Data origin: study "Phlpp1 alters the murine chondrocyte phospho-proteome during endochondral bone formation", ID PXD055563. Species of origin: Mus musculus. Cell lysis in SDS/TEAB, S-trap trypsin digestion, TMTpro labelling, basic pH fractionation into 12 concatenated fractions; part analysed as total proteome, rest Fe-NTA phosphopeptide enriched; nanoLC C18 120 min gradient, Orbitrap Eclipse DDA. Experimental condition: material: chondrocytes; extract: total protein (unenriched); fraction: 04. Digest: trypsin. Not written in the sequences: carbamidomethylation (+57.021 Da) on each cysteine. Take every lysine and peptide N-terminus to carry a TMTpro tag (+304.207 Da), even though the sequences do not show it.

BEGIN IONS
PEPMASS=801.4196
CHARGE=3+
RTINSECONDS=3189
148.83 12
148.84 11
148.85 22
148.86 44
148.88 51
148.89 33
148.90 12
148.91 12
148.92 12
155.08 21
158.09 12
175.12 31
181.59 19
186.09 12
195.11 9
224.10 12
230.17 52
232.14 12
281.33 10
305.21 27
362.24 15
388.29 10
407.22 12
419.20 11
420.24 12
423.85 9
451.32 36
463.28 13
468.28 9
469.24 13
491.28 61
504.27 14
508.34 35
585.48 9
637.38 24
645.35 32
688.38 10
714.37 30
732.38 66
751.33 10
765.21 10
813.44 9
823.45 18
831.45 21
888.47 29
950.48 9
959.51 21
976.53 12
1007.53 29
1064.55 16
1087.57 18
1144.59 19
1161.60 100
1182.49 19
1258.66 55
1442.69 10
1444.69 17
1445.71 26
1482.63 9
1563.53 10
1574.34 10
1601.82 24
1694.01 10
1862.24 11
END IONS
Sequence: GEPGSVGAQGPPGPSGEEGK
P(correct): 0.99
Formula: C90[13C]14H166N24[15N]4O36 | Precursor mass error: -0.0 ppm | Matched intensity: 55% | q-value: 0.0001 | Residues whose order the peaks leave open: P3-G4, P14-S15, G16-E17
Annotation: y9 1161.60, b5 732.38, b2 491.28, y10 1258.66, y1 451.32, y2 508.34, b4 645.35, b5-H2O 714.37, b7 888.47, y7 1007.53, cleaved tag 305.21, y3 637.38, b6 831.45, b8 959.51, internal PG 155.08, b10 1144.59, y5 823.45, b9 1087.57, y8 1064.55, b1 362.24, y7²⁺ 504.27, a2 463.28, internal PGSVGA 469.24, internal QG 186.09, internal QG-CO 158.09, internal PP 195.11, b6-H2O 813.44